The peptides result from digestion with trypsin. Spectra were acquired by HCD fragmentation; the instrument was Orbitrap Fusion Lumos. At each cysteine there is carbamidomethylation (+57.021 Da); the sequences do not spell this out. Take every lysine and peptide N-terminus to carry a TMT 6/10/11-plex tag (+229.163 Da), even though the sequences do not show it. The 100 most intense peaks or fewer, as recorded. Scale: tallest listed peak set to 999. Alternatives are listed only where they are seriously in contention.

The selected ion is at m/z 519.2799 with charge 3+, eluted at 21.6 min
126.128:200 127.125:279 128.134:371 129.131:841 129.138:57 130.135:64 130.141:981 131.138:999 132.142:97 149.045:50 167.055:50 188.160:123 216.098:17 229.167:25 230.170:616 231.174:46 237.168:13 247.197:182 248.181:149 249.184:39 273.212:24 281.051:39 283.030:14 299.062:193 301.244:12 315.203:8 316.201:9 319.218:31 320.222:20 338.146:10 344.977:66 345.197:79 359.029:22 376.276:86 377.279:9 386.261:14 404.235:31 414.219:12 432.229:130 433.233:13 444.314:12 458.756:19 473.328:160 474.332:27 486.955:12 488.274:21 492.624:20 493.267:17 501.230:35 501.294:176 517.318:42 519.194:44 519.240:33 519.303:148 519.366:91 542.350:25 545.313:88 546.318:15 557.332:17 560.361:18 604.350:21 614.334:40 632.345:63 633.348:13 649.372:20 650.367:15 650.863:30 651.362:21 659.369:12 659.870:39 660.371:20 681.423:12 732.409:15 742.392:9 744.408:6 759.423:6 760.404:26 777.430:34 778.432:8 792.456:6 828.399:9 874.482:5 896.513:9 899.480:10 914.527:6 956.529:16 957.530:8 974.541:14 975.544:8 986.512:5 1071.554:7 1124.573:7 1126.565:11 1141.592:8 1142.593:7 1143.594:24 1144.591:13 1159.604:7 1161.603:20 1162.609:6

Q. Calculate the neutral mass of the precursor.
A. 1554.818 Da; that is (m/z − 1.00728) times 3.

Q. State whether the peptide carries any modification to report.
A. The answer is yes: phosphorylation on S7.

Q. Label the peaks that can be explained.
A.
126.128	reporter ion
127.125	reporter ion
128.134	reporter ion
129.131	reporter ion
129.138	reporter ion
130.135	reporter ion
130.141	reporter ion
131.138	reporter ion
132.142	reporter ion iso1
230.170	intact tag
231.174	intact tag iso1
237.168	y(2)(2+)
345.197	b(1)
376.276	y(1)
377.279	y(1) iso1
404.235	a(2)
414.219	b(2)-H2O
432.229	b(2)
433.233	b(2) iso1
458.756	b(6)(2+)
473.328	y(2)
474.332	y(2) iso1
493.267	b(7)-H3PO4(2+)
517.318	a(3)
542.350	y(3)-H3PO4
545.313	b(3)
546.318	b(3) iso1
557.332	y(8)-H3PO4(2+)
604.350	a(4)
614.334	b(4)-H2O
632.345	b(4)
633.348	b(4) iso1
732.409	a(5)
742.392	b(5)-H2O
760.404	b(5)
899.480	b(6)-NH3

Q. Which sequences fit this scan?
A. DSLSQRS(+79.97)PK
Certainty: very strong, 99%
Also possible: n/a

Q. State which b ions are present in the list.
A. b1, b2, b3, b4, b5 and b6.